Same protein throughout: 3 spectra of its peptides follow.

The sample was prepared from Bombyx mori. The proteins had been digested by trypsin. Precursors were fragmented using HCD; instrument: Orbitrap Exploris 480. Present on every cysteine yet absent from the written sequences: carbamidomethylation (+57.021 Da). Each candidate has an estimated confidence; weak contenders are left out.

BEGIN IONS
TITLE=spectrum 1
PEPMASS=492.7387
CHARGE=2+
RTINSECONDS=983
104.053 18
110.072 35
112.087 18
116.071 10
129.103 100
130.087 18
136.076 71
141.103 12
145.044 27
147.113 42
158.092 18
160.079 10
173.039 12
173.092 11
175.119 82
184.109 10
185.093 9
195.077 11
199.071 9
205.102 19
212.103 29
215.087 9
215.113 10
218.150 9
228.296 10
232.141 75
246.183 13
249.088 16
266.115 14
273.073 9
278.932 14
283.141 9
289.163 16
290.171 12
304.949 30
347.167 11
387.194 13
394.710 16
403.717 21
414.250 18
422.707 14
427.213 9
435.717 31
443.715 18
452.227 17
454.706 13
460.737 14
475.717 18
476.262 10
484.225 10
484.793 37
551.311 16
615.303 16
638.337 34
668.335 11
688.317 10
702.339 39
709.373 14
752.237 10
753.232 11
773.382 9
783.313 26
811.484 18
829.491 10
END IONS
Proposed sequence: NPASHM[Oxidation]VGR
Match confidence: very strong
Matched peaks: 175.119 = y1, 232.141 = y2, 615.303 = y5, 702.339 = y6, 773.382 = y7, 387.194 = y7²⁺, 435.717 = y8²⁺, 212.103 = b2, 283.141 = b3, 158.092 = y1-NH3, 215.113 = y2-NH3, 414.250 = y4-CH4SO, 551.311 = y5-CH4SO, 638.337 = y6-CH4SO, 709.373 = y7-CH4SO, 403.717 = y8-CH4SO²⁺, 195.077 = b2-NH3, 266.115 = b3-NH3, 184.109 = a2, 460.737 = prec-CH4SO²⁺, 484.225 = prec-NH3²⁺, 104.053 = imm. M, 110.072 = imm. H, 112.087 = imm. R-NH3

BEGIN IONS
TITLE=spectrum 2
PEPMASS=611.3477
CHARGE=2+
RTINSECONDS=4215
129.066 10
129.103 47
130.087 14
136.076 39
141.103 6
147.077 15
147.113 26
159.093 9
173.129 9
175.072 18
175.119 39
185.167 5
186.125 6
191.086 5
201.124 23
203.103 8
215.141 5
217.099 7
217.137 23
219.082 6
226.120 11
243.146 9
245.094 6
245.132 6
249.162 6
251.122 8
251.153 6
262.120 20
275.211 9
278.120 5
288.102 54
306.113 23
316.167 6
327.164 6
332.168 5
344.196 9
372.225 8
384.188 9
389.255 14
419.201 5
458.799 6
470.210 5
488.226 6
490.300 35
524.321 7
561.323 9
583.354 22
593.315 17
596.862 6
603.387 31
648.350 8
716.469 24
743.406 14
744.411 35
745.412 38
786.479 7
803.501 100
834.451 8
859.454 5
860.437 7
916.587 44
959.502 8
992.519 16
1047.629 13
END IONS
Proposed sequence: SSMLSLITNKK
Match confidence: very strong
Matched peaks: 147.113 = y1, 275.211 = y2, 389.255 = y3, 490.300 = y4, 603.387 = y5, 716.469 = y6, 803.501 = y7, 916.587 = y8, 458.799 = y8²⁺, 1047.629 = y9, 524.321 = y9²⁺, 175.072 = b2, 306.113 = b3, 419.201 = b4, 129.103 = y1-H2O, 130.087 = y1-NH3, 372.225 = y3-NH3, 786.479 = y7-NH3, 288.102 = b3-H2O, 488.226 = b5-H2O, 147.077 = a2, 278.120 = a3, 173.129 = LS-CO internal, 191.086 = SM-CO internal, 201.124 = LS internal, 215.141 = IT internal, 217.137 = ML-CO internal, 219.082 = SM internal, 243.146 = NK internal, 245.132 = ML internal, 332.168 = SML internal, 344.196 = TNK internal

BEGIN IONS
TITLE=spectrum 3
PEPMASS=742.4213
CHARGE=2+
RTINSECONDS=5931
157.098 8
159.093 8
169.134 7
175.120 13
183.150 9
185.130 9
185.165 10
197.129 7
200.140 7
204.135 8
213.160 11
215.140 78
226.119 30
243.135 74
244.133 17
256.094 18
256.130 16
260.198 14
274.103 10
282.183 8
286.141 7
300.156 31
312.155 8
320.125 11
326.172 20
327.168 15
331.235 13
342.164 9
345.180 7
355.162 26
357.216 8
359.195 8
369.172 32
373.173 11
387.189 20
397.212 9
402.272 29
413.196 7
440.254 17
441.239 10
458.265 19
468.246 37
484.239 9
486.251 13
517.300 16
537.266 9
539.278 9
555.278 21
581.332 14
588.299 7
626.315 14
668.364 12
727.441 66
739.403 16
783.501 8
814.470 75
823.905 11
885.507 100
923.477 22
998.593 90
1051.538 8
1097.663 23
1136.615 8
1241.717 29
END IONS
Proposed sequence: LEGSVLASPLDAALK
Match confidence: very strong
Matched peaks: 260.198 = y2, 331.235 = y3, 402.272 = y4, 517.300 = y5, 727.441 = y7, 814.470 = y8, 885.507 = y9, 998.593 = y10, 1097.663 = y11, 1241.717 = y13, 243.135 = b2, 300.156 = b3, 387.189 = b4, 468.246 = b5-H2O, 581.332 = b6-H2O, 739.403 = b8-H2O, 215.140 = a2, 359.195 = a4, 185.130 = LA internal, 185.165 = VL-CO internal, 213.160 = VL internal, 256.094 = EGS-H2O internal, 256.130 = ASP internal, 274.103 = EGS internal, 326.172 = PLD internal, 357.216 = GSVL internal, 373.173 = EGSV internal, 397.212 = PLDA internal

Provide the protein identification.
C-type lectin 10 (100329157, D2X2F6).

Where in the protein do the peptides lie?
LEGSVLASPLDAALK (55-69), SSMLSLITNKK (70-80), NPASHMVGR (221-229).

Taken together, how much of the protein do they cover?
11% of the sequence (35 out of 314 residues).